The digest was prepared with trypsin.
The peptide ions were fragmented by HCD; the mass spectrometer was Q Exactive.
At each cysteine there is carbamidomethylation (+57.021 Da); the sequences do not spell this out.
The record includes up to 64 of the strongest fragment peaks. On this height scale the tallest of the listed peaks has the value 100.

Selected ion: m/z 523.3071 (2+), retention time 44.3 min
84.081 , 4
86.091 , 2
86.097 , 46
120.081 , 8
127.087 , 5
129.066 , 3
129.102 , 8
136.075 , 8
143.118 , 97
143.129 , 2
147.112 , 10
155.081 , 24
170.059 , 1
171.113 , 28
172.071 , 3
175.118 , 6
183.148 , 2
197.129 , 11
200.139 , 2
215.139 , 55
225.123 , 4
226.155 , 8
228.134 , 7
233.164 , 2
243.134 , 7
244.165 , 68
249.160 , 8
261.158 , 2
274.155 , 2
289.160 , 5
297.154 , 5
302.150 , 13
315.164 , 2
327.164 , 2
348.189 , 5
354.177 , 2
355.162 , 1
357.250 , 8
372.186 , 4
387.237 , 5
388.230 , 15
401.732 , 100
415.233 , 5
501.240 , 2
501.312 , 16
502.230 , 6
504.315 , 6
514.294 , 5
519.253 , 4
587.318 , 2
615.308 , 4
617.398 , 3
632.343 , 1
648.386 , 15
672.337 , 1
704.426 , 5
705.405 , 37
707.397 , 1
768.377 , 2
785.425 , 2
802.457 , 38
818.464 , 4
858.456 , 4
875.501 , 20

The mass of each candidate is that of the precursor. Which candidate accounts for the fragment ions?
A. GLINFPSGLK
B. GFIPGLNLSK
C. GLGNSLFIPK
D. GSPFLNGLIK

Chosen: C (GLGNSLFIPK).

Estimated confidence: very high, 99%
Annotated peaks:
a2: 143.118
y2: 244.165
imm L/I: 86.097
b8: 802.457
b2: 171.113
y8: 875.501
y1: 147.112
y3: 357.250
y2-H2O: 226.155
y1-H2O: 129.102
imm F: 120.081
b3: 228.134
y4: 504.315
y6: 704.426
int. NSL-H2O: 297.154
precursor-H2O(2+): 514.294
int. SLF: 348.189
y7: 818.464
int. LGNS: 372.186
imm K-NH3: 84.081
y8-NH3: 858.456
y5: 617.398
int. GN: 172.071
int. LF-CO: 233.164
b8-NH3: 785.425
int. LF: 261.158
int. NSL: 315.164
a3: 200.139
b7-NH3: 672.337